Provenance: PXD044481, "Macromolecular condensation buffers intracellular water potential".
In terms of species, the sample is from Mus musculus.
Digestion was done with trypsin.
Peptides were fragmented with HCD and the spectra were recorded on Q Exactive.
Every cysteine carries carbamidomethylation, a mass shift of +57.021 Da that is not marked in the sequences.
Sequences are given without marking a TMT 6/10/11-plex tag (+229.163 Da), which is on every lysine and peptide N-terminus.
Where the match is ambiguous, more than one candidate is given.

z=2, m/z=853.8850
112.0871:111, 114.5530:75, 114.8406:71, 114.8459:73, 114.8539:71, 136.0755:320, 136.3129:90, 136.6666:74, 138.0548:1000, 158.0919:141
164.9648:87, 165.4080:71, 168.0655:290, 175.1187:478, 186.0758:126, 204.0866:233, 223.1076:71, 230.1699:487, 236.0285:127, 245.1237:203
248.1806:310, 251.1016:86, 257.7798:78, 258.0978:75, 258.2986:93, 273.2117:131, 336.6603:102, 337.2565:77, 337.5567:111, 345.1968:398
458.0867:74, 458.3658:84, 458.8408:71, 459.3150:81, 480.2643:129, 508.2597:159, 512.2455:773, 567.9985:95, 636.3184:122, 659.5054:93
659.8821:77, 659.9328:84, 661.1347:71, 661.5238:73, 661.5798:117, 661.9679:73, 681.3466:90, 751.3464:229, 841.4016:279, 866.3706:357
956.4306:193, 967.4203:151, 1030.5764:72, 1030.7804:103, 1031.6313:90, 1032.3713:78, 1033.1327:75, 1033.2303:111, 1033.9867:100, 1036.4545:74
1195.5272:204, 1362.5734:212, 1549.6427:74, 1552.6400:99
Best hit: DYQDDTLDSYSR, 0.99
Calculated monoisotopic mass: 1705.7634 Da
Precursor neutral mass: 1705.755 Da
Stretches of unproven order: L7-D8, S9-S11
Peaks accounted for:
112.0871:111 R-NH3 immonium, 114.5530:75 none, 114.8406:71 none, 114.8459:73 none, 114.8539:71 none, 136.0755:320 Y immonium, 136.3129:90 none, 136.6666:74 none, 138.0548:1000 none, 158.0919:141 y1-NH3
164.9648:87 none, 165.4080:71 none, 168.0655:290 none, 175.1187:478 y1, 186.0758:126 none, 204.0866:233 none, 223.1076:71 internal-SY-CO, 230.1699:487 intact tag, 236.0285:127 none, 245.1237:203 y2-NH3
248.1806:310 none, 251.1016:86 internal-SY, 257.7798:78 none, 258.0978:75 none, 258.2986:93 none, 273.2117:131 none, 336.6603:102 none, 337.2565:77 none, 337.5567:111 none, 345.1968:398 b1
458.0867:74 none, 458.3658:84 none, 458.8408:71 none, 459.3150:81 none, 480.2643:129 a2, 508.2597:159 b2, 512.2455:773 y4, 567.9985:95 none, 636.3184:122 b3, 659.5054:93 none
659.8821:77 none, 659.9328:84 none, 661.1347:71 none, 661.5238:73 none, 661.5798:117 none, 661.9679:73 none, 681.3466:90 none, 751.3464:229 b4, 841.4016:279 y7, 866.3706:357 b5
956.4306:193 y8, 967.4203:151 b6, 1030.5764:72 none, 1030.7804:103 none, 1031.6313:90 none, 1032.3713:78 none, 1033.1327:75 none, 1033.2303:111 none, 1033.9867:100 none, 1036.4545:74 none
1195.5272:204 b8, 1362.5734:212 y11, 1549.6427:74 none, 1552.6400:99 none